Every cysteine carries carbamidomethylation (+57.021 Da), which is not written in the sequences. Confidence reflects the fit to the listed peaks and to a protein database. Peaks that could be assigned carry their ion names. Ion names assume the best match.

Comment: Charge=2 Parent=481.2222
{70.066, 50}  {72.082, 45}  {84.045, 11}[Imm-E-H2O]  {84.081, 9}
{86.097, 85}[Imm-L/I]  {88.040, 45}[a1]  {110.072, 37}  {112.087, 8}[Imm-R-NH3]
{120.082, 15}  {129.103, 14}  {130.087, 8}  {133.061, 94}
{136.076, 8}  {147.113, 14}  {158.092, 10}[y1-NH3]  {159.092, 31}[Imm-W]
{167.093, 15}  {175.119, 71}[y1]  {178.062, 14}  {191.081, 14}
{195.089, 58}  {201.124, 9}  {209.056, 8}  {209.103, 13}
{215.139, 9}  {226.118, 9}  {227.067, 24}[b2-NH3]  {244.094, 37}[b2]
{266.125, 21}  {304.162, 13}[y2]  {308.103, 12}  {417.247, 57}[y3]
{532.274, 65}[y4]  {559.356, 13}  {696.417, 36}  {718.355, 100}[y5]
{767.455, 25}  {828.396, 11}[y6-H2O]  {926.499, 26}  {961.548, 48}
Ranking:
#1 DQWDIER (confidence 99%)
Theoretical neutral mass: 960.4301 Da
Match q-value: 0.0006
Protein: N,N'-diacetyllegionaminic acid synthase (legI, A0ABY3Z0E1)
Position in protein: 67-73
Organism: Streptomyces rimosus
Stretches of unproven order: D1-Q2

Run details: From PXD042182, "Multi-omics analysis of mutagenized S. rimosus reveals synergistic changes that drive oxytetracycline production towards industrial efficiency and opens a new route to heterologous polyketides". The specimen is from Streptomyces rimosus subsp. rimosus. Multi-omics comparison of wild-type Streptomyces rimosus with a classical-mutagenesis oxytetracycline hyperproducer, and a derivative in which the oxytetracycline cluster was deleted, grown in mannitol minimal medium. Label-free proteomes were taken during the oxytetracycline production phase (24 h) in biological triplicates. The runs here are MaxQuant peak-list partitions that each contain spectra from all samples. Sample conditions: material: cells. Protease used: trypsin. The mass spectrometer was Q Exactive HF. Peaks come from MaxQuant's processed lists, in which most multiply charged fragments are given as 1+.